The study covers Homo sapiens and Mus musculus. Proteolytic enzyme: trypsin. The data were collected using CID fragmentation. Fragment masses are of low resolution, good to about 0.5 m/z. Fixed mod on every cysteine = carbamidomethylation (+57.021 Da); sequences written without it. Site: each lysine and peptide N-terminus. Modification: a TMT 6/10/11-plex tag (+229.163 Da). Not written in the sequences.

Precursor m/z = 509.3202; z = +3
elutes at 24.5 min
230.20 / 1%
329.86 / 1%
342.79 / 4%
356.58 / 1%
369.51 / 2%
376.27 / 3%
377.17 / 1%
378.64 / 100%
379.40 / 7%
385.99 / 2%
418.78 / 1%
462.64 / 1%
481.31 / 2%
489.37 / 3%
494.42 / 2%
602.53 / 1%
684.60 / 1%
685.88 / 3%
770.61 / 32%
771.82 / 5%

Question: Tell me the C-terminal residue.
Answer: Lysine, written K.

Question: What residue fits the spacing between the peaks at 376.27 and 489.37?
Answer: The spacing comes out at 113.10. That corresponds to leucine or isoleucine (L/I), residue mass 113.08.

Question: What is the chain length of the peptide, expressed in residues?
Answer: A total of 10 residues.

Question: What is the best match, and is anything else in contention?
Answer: RPGTDPALLK - 95%

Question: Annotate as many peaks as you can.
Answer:
376.27,y(1)
378.64,b(5)++
489.37,y(2)
770.61,y(5)

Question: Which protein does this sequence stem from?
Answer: Translation initiation factor IF-2, mitochondrial (Mtif2, Q91YJ5, Mus musculus), residues 168 to 177.

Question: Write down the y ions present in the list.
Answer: y1, y2 and y5.

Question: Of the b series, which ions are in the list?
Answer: b5.

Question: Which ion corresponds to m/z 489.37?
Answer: m/z 489.37: y(2), the last 2 residues (LK), charge 1+.